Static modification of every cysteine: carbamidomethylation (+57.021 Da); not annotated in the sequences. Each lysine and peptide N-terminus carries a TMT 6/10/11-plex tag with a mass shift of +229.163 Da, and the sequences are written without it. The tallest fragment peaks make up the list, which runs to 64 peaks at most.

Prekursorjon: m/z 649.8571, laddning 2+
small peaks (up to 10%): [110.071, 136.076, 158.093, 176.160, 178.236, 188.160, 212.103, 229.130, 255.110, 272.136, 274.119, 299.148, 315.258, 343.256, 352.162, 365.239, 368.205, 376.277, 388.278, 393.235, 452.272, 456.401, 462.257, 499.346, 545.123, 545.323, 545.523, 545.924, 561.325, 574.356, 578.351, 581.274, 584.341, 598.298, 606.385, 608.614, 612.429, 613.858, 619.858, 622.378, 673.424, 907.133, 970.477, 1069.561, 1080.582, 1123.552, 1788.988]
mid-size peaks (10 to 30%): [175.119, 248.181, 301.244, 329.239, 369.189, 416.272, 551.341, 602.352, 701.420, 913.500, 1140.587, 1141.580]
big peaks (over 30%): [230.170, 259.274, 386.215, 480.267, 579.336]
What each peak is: y1 175.119; y3 386.215; y5 598.298; y8 970.477; b1 329.239; b2 416.272; b3 602.352; b4 701.420; b6 913.500; y1-NH3 158.093; y2-NH3 272.136; y3-H2O 368.205; y3-NH3 369.189; y5-NH3 581.274; b3-H2O 584.341; a1 301.244; a2 388.278; a3 574.356; a4 673.424; int PN 212.103; int SW 274.119; tag ion 230.170
Best match: VSWVPDPNR (confidence 99%)
Formula: C56[13C]4H92N15[15N]O16
Calculated monoisotopic mass: 1297.6982 Da
Cleavages seen: 6 of 8
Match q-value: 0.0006
Taxon: Bacillus subtilis
Measured neutral mass: 1297.700 Da
Order not shown by the fragments: P5-D6, P7-N8

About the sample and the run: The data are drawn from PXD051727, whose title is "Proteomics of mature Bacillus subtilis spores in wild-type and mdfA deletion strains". The sample was prepared from Bacillus subtilis PY79. Sample details: strain: PY79; material: mature spores; extract: high pH reversed-phase peptide fraction; fraction: 6. Protease for the digest: trypsin. Instrument: Orbitrap Fusion.